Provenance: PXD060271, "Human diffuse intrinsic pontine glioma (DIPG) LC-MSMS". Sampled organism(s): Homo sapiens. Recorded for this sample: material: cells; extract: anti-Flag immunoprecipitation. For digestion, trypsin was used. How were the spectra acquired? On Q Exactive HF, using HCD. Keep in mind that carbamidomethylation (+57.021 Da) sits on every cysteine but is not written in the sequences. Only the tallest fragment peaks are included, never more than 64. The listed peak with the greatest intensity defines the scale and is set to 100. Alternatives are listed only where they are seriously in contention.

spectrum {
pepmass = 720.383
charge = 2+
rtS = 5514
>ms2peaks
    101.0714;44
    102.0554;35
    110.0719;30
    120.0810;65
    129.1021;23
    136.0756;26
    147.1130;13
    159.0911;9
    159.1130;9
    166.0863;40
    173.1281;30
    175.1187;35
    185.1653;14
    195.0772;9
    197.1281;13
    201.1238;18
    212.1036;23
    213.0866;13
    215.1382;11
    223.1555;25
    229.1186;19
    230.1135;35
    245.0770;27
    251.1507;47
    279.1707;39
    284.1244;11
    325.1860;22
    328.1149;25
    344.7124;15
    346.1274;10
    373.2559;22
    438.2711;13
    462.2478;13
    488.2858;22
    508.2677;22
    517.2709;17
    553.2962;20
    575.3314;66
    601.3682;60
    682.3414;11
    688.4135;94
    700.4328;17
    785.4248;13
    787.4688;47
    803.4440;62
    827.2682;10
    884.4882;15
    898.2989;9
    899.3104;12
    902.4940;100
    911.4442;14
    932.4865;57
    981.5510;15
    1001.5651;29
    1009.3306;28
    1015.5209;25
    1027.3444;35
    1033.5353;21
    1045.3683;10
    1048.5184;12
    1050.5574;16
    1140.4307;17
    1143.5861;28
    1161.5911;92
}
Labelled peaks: imm. Q = 101.0714, imm. E = 102.0554, imm. H = 110.0719, imm. F = 120.0810, y1 = 166.0863, int. LD-CO = 201.1238, int. PN = 212.1036, a2 = 223.1555, int. LD = 229.1186, int. TQ = 230.1135, int. DE = 245.0770, b2 = 251.1507, y2 = 279.1707, int. LPN = 325.1860, int. DET-H2O = 328.1149, b6^2 = 344.7124, int. DET = 346.1274, int. LPNL = 438.2711, b4 = 462.2478, b9^2 = 517.2709, int. PNLLD = 553.2962, b5 = 575.3314, int. PNLLDE = 682.3414, b6 = 688.4135, b7-H2O = 785.4248, b7 = 803.4440, b8 = 932.4865, b9-H2O = 1015.5209, b9 = 1033.5353, b10-H2O = 1143.5861, b10 = 1161.5911
Shortlist:
1. HLPNLLDETQIF [99%]
Elemental formula: C66H102N16O20
Calculated mass: 1438.7456 Da
Protein: MKI67 FHA domain-interacting nucleolar phosphoprotein (NIFK, Q9BYG3)
Protein positions: 51-62
Neutral mass: 1438.751 Da
Order not shown by the fragments: H1-L2, P3-N4